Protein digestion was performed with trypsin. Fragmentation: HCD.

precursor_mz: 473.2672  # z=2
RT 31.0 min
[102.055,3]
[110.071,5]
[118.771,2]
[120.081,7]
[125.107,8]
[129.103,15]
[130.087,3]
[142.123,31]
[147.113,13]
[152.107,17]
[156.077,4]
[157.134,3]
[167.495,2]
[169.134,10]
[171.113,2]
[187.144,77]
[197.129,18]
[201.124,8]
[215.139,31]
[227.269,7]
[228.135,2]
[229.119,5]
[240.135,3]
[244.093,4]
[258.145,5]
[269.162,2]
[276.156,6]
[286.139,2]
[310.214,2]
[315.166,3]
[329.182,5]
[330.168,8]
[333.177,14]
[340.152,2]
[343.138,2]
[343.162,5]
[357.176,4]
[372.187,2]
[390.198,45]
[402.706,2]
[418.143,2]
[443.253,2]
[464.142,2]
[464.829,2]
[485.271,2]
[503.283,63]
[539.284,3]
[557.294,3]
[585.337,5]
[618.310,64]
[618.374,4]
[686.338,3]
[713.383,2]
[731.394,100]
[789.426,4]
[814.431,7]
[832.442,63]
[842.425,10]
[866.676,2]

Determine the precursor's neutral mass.
First m/z − 1.00728, then × 2: 944.520 Da.

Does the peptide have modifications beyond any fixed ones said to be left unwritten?
No, there is none to report.

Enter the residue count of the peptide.
Residue count: 9.

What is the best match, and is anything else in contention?
LTLDLGGEK
Match confidence: 99%
Alternative assignments: none close

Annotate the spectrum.
102.055 (immonium E); 129.103 (y1-H2O); 130.087 (y1-NH3); 147.113 (y1); 171.113 (internal LG); 187.144 (a2); 197.129 (b2-H2O); 201.124 (internal LD-CO); 215.139 (b2); 228.135 (internal LGG); 229.119 (internal LD); 244.093 (internal GGE); 258.145 (y2-H2O); 276.156 (y2); 286.139 (internal DLG); 310.214 (b3-H2O); 315.166 (y3-H2O); 330.168 (internal TLD); 333.177 (y3); 343.162 (internal DLGG); 357.176 (internal LGGE); 372.187 (y4-H2O); 390.198 (y4); 443.253 (b4); 485.271 (y5-H2O); 503.283 (y5); 618.310 (y6); 713.383 (y7-H2O); 731.394 (y7); 814.431 (y8-H2O); 832.442 (y8)

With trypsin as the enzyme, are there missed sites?
No missed cleavages.

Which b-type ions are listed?
b2 and b4.